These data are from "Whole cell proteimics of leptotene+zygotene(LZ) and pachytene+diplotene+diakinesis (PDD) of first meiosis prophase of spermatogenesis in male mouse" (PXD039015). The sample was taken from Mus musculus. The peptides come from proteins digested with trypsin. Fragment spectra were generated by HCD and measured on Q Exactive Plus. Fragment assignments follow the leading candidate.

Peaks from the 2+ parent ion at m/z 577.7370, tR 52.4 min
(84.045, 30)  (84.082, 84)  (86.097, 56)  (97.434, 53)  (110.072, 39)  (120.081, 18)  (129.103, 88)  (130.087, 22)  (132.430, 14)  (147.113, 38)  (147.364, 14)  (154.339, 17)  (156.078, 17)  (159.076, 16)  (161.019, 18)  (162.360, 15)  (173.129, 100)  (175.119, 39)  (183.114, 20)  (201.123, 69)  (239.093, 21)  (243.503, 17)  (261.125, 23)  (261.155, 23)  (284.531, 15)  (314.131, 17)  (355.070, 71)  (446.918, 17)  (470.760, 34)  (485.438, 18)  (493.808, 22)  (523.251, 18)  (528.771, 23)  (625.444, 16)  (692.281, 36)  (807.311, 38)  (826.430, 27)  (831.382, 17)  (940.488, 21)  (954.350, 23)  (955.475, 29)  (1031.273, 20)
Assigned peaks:
y1 +R 175.119
y6 692.281
y7 +D 807.311
y8 +M(+15.99) 954.350
b2 +SL 201.123
b2-H2O 183.114
a2 173.129
imm E-H2O 84.045
imm L/I 86.097
Best match: SLM(+15.99)DGESEDR, 90%
Elemental formula: C43H71N13O22S
Theoretical neutral mass: 1153.4557 Da
Share of listed intensity explained: 31%
Source protein: Testis-expressed protein 11 (Tex11, Q14AT2)
Residues: 506-515
Precursor neutral mass: 1153.459 Da
Order not shown by the fragments: S1-L2, G5-D9